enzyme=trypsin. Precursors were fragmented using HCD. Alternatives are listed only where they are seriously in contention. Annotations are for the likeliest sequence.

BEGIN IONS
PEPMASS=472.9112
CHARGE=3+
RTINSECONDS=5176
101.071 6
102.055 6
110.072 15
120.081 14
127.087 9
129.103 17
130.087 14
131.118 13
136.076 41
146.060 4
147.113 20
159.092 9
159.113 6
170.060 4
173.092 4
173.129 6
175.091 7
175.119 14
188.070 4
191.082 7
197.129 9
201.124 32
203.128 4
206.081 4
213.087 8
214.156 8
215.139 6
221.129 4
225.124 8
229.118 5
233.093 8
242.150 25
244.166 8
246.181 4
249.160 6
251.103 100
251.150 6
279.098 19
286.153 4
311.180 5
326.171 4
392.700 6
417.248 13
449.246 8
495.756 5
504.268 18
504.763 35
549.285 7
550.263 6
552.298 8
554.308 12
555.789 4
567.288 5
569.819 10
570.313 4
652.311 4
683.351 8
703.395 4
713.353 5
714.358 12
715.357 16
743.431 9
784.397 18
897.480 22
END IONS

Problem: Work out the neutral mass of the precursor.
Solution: 1415.712 Da, where the mass equals 3 times (m/z − 1.00728).

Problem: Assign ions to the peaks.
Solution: 147.113: y1, 246.181: y2, 417.248: y4, 554.308: y5, 683.351: y6, 784.397: y7, 392.700: y7^2, 897.480: y8, 449.246: y8^2, 569.819: y10^2, 279.098: b2, 129.103: y1-18, 130.087: y1-17, 504.268: y9-18^2, 504.763: y9-17^2, 251.103: a2, 197.129: int LT-18, 214.156: int LQ-28, 215.139: int LT, 242.150: int LQ, 101.071: immonium Q, 102.055: immonium E, 110.072: immonium H, 136.076: immonium Y

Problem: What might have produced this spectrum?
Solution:
  DYLQLTEHGNVK [high]

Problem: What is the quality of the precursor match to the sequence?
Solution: Calculated m/z 472.9088 implies an error of +5.1 ppm.

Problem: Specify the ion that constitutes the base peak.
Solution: m/z 251.103 corresponds to a2, i.e. the first 2 residues (DY), charge 1+, minus CO.